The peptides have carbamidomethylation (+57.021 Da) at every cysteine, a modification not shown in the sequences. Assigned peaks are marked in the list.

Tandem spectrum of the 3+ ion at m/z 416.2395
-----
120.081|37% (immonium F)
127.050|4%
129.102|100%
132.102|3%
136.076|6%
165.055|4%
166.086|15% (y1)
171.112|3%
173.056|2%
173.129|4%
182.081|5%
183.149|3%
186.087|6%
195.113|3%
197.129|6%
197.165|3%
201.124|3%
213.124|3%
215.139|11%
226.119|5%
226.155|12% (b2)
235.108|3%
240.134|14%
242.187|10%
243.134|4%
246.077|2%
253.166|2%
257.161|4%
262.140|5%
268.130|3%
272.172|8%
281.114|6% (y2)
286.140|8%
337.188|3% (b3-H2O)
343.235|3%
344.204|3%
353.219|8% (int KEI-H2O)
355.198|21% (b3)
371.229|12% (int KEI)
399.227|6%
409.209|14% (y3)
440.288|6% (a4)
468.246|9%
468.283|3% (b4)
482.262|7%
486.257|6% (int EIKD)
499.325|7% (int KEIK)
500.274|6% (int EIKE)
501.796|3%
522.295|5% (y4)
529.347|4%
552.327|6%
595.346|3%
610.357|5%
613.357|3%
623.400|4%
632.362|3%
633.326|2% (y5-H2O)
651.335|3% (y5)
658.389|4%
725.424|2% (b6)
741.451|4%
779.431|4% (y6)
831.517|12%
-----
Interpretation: PKEIKEIKDF (99%)
Modifications: none
Calculated mass: 1245.6969 Da
Precursor error: -0.2 ppm
Matched intensity: 35%
Cleavages seen: 8 of 9
From protein: Large ribosomal subunit protein eL38 (rpl-38, O17570)
Location: 2-11
Organism: Caenorhabditis elegans
Observed mass: 1245.697 Da
Stretches of unproven order: P1-K2

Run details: This one is from Caenorhabditis elegans. Sample conditions: strain: syp-4::ha(ie29); gfp::cosa-1(meIs8); genotype: HA-tagged SYP-4, GFP-tagged COSA-1; material: meiotic nuclei from germline; time: young adult (48 hours after L1); medium: peptone-enriched nematode growth medium with E. coli OP50; treatment: bait: anti-HA antibody (SYP-4::HA); extract: anti-HA immunoprecipitation, in-gel digestion. Digestion protease: chymotrypsin.